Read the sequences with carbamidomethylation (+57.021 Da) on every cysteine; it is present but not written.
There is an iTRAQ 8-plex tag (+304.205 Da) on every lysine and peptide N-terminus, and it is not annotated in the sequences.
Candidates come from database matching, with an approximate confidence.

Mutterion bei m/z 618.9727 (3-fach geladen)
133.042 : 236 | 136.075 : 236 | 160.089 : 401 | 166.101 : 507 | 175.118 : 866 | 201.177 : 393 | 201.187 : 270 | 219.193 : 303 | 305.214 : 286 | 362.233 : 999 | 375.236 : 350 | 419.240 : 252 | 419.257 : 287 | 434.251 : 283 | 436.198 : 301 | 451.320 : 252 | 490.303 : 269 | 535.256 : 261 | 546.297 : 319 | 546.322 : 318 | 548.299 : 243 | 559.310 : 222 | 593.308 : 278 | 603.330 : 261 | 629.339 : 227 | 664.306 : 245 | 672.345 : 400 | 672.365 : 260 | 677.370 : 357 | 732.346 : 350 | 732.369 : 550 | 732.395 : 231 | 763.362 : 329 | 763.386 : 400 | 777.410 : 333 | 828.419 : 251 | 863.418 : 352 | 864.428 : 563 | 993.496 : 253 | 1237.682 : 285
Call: GPSGCVESLEVTCR
Reliability: 0.99
Also possible: -
Formula: C68[13C]7H127N22[15N]O27S2; Backbone bonds with an ion: 9 of 13; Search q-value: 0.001; Precursor neutral mass: 1853.896 Da
Peak assignments:
mz,ion
175.12,y1 +R
436.20,y3 +TC
535.26,y4 +V
664.31,y5 +E
864.43,y7 +SL
362.23,b1 +G
546.32,b3 +PS
603.33,b4 +G
763.36,b5 +C
133.04,C(cam) immonium
305.21,whole tag

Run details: The sample analysed here came from Felis catus. The sample: time: 7 days post-infection. The proteins were cleaved with trypsin. Instrument: TripleTOF 5600.